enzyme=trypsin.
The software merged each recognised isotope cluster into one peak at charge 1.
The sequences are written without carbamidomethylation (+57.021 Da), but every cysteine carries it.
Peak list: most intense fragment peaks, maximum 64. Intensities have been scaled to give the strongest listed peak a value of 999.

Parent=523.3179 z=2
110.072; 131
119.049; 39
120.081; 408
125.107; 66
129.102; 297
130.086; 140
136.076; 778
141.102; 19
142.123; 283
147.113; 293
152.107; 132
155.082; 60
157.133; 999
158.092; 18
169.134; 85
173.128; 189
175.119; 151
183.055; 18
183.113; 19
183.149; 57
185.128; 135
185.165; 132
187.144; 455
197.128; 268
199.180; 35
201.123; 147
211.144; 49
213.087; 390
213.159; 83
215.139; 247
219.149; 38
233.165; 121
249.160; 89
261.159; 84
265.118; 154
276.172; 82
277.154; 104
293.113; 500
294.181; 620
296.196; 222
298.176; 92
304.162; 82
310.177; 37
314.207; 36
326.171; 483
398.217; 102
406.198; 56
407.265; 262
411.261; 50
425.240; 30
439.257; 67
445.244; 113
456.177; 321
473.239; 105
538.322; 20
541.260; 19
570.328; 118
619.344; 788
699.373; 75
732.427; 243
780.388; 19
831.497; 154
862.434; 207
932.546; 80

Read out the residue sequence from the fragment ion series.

A precursor at m/z 523.3179 with charge 2+ means a neutral mass of 1044.621 Da.

y series read C-terminus first; origin at water plus a proton (19.018):
y1 147.113: +128.095 = K
y2 294.181: +147.068 = F
y3 407.265: +113.084 = L/I
y5 619.344: +212.079 = tentatively D + P, order unknown
y6 732.427: +113.083 = L/I
y7 831.497: +99.070 = V
y8 932.546: +101.049 = T
Interval from the last y ion to the full peptide (MH+): 113.08 = L/I

The b series is read from the N-terminus and starts from a proton (1.007):
b2 215.139: +214.132 = tentatively L/I + T, order unknown
b3 314.207: +99.068 = V

Reading, N- to C-terminus: LTVL{212.079}LFK (unresolved stretches are given as masses). L = Leu or Ile.

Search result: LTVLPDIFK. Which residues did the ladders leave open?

- PD: calculated 212.080, observed 212.079
Calculated mass 1044.622 Da; observed 1044.621 Da.

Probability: 99%
Assignments:
ion	m/z
y1	147.113
y2	294.181
y3	407.265
y5	619.344
y5++	310.177
y6	732.427
y7	831.497
y8	932.546
b2	215.139
b3	314.207
y1-H2O	129.102
y1-NH3	130.086
y2-H2O	276.172
y2-NH3	277.154
b2-H2O	197.128
b3-H2O	296.196
a2	187.144
int. LPD	326.171
int. TVLP	411.261
int. VLPD	425.240
int. LPDI	439.257
int. PDIF	473.239
Imm-F	120.081